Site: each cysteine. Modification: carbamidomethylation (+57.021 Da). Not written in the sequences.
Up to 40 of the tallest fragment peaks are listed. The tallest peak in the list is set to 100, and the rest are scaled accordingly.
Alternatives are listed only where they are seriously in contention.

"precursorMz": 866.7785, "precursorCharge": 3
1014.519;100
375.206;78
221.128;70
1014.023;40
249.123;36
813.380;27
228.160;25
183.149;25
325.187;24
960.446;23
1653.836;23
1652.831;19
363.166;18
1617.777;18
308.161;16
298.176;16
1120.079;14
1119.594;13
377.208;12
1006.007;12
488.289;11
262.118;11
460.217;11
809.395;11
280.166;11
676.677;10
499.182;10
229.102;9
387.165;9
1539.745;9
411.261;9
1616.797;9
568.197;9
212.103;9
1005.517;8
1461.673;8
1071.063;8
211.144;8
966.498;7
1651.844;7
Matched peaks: 375.206 -> y3 +PMK, 488.289 -> y4 +L, 249.123 -> b2 +TF, 363.166 -> b3 +N, 460.217 -> b4 +P, 1616.797 -> b15-NH3, 221.128 -> a2, 280.166 -> internal-IPS-H2O, 298.176 -> internal-IPS, 325.187 -> internal-NPI, 411.261 -> internal-IPSI
Candidate: TFNPIPSIIGVNNHECGFLLPMK - toss-up, 60%
Precursor neutral mass: 2597.314 Da

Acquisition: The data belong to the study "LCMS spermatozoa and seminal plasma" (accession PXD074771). This one is from Equus caballus. Paired proteomic comparison of seminal plasma and spermatozoa fractions obtained from the same ejaculates of adult stallions. The aim is to compare abundance-based functional specialization between the two semen compartments. Experimental condition: material: spermatozoa (semen pellet). The digest was prepared with trypsin. Fragmentation: HCD; instrument: Q Exactive HF.